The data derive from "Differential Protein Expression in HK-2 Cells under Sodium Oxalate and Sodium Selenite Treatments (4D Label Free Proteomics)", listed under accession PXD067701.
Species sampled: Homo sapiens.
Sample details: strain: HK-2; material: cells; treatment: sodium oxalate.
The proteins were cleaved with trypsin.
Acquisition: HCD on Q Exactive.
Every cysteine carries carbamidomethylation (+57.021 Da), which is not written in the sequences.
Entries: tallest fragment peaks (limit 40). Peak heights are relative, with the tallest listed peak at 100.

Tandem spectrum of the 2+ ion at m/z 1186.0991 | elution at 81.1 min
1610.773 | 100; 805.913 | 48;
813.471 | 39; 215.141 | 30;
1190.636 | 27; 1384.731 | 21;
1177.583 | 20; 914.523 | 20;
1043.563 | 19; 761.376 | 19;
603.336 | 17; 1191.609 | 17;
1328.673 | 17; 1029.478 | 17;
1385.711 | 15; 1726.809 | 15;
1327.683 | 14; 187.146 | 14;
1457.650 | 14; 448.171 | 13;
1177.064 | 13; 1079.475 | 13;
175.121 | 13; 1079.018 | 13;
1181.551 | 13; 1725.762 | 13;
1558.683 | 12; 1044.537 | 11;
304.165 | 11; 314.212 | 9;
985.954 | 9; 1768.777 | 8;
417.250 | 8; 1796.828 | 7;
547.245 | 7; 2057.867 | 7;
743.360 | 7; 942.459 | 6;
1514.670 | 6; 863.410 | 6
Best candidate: TLVSSSADPEGHFETPIWIER [near certain, 99%]
Formula: C106H159N27O35
Mass error: +14.5 ppm
Matched intensity: 79%
Bond coverage: 17 of 20
Species: Homo sapiens
Fragment matches: 175.121 = y1, 187.146 = a2, 215.141 = b2, 304.165 = y2, 314.212 = b3, 417.250 = y3, 603.336 = y4, 743.360 = b8-H2O, 761.376 = b8, 805.913 = y13²⁺, 813.471 = y6, 863.410 = y14²⁺, 914.523 = y7, 942.459 = y16²⁺, 985.954 = y17²⁺, 1029.478 = y18²⁺, 1043.563 = y8, 1079.018 = y19²⁺, 1177.064 = parent-H2O²⁺, 1177.583 = parent-NH3²⁺, 1181.551 = b12, 1190.636 = y9, 1327.683 = y10, 1384.731 = y11, 1457.650 = b14, 1558.683 = b15, 1610.773 = y13, 1796.828 = y15